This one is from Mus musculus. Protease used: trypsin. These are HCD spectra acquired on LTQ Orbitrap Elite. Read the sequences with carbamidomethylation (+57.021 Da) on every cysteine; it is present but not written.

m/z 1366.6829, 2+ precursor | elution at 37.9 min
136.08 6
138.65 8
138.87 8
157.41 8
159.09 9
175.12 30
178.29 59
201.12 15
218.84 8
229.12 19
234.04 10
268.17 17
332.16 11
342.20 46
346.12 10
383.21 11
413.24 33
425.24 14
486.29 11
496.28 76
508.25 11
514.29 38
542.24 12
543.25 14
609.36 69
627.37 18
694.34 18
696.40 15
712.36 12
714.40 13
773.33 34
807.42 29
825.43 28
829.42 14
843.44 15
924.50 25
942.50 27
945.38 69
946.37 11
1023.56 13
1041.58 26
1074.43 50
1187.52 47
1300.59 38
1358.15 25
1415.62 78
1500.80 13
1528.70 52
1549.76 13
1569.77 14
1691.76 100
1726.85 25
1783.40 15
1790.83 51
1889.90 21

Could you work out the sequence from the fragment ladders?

In neutral form, the 2+ precursor at m/z 1366.6829 has a mass of 2731.351 Da.

y series, reading in from the C-terminus, initial value water plus a proton (19.018):
y1 175.12: +156.10 = R
y3 383.21: +208.09 = maybe A + H; order not shown
y4 543.25: +160.04 = C(+57.02)
y6 773.33: +230.08 = maybe E + T; order not shown
y8 945.38: +172.05 = maybe D + G; order not shown
y9 1074.43: +129.05 = E
y10 1187.52: +113.09 = L/I
y11 1300.59: +113.07 = L/I
y12 1415.62: +115.03 = D
y13 1528.70: +113.08 = L/I
y14 1691.76: +163.06 = Y
y15 1790.83: +99.07 = V
y16 1889.90: +99.07 = V
Interval from the last y ion to the full peptide (MH+): 842.46 = a gap of unknown composition

b series (read from the N-terminus; start 1.007, a proton):
b2 229.12: +228.11 = maybe D + L/I, or E + V, or M + P; order not shown
b3 342.20: +113.08 = L/I
b4 413.24: +71.04 = A
b5 514.29: +101.05 = T
b6 627.37: +113.08 = L/I
b7 714.40: +87.03 = S
b8 843.44: +129.04 = E
b9 942.50: +99.06 = V
b10 1041.58: +99.08 = V

What the steps support is [gap 228.11]LATLSEVVYLDLLE[gap 172.05][gap 230.08]C[gap 208.09]R; they leave the rest open. Read L as L or I.

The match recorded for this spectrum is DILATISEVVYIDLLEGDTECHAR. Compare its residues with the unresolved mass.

228.11: DI, 228.111 by calculation
172.05: GD, 172.048 by calculation
230.08: TE, 230.090 by calculation
208.09: HA, 208.096 by calculation
Total: 2731.337 Da calculated, 2731.351 Da from the precursor.

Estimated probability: 90%
Assignments:
* 136.08 = immonium Y
* 175.12 = y1
* 201.12 = a2
* 229.12 = b2
* 342.20 = b3
* 383.21 = y3
* 413.24 = b4
* 486.29 = a5
* 496.28 = b5-18
* 514.29 = b5
* 543.25 = y4
* 609.36 = b6-18
* 627.37 = b6
* 696.40 = b7-18
* 714.40 = b7
* 773.33 = y6
* 825.43 = b8-18
* 843.44 = b8
* 924.50 = b9-18
* 942.50 = b9
* 945.38 = y8
* 1023.56 = b10-18
* 1041.58 = b10
* 1074.43 = y9
* 1187.52 = y10
* 1300.59 = y11
* 1358.15 = parent-17^2
* 1415.62 = y12
* 1528.70 = y13
* 1691.76 = y14
* 1790.83 = y15
* 1889.90 = y16